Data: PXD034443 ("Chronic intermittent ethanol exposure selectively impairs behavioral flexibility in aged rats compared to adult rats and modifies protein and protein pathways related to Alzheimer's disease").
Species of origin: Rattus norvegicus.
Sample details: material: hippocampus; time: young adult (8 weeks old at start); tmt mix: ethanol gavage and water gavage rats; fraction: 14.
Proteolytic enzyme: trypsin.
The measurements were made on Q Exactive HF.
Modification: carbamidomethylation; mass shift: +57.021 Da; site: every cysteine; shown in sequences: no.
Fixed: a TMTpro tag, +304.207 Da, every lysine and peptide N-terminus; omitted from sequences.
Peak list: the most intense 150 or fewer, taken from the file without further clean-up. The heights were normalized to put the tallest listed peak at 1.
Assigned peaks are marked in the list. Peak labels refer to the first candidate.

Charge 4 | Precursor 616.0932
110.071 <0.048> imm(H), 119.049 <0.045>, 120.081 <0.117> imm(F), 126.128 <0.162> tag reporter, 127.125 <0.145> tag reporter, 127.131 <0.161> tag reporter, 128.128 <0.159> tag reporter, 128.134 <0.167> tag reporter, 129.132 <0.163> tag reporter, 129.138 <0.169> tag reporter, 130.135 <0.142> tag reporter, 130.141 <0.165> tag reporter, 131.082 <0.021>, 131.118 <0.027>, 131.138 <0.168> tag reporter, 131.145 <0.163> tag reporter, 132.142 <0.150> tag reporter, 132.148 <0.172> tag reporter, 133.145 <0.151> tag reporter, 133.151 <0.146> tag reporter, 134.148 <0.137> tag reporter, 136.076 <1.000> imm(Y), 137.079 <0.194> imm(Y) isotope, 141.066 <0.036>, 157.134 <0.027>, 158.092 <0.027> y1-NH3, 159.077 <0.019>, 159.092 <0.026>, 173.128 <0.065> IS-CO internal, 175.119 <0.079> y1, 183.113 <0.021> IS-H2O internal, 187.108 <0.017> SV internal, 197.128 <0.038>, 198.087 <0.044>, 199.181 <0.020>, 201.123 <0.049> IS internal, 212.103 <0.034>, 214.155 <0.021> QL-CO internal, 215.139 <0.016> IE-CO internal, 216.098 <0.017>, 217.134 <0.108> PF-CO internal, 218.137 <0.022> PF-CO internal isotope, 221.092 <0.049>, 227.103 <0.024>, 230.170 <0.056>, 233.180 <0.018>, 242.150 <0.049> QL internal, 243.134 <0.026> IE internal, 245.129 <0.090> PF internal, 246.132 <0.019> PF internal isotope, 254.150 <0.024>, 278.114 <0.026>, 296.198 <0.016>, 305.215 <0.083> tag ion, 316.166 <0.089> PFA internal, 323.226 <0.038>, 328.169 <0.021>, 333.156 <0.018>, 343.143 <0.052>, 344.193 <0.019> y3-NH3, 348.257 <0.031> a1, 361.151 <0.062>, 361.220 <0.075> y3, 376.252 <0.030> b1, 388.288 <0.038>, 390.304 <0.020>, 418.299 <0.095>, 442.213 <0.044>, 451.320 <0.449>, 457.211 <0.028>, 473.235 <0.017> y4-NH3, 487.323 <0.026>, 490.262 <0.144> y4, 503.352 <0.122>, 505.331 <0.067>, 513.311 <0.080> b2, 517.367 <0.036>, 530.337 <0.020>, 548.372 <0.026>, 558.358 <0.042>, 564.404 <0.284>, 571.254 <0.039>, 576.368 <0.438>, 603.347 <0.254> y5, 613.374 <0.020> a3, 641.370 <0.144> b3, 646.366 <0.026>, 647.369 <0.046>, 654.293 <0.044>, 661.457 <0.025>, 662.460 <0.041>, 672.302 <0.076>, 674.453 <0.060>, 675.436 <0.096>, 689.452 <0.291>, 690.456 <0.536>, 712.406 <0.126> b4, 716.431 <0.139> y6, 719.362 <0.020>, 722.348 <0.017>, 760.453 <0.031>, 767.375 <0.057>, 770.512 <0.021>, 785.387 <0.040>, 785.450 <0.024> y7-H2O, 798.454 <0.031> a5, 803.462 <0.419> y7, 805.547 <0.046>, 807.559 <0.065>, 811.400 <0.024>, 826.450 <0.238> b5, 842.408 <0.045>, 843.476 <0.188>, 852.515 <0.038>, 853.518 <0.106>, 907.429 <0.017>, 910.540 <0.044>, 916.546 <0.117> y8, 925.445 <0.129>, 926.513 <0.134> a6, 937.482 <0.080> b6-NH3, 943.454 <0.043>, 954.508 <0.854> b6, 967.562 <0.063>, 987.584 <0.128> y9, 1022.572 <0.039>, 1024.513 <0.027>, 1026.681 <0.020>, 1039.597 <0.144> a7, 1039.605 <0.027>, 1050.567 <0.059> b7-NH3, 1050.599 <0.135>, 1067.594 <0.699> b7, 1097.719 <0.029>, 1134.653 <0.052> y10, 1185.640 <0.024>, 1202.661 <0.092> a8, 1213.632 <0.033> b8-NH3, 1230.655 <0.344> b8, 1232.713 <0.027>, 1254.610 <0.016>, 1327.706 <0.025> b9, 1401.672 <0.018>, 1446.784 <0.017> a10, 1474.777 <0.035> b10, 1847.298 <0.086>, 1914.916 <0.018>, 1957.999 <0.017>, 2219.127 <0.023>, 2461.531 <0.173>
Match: AHQANQLYPFAISLIESVR
How sure: firm, 99%
Alternatives: none found
Mods: only the fixed ones; Elemental formula: C106[13C]7H178N28[15N]2O31; Precursor error: -0.5 ppm; Matched intensity: 63%; Cleavages seen: 17 of 18; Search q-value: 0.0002; Order not fixed by the main ion series: S17-V18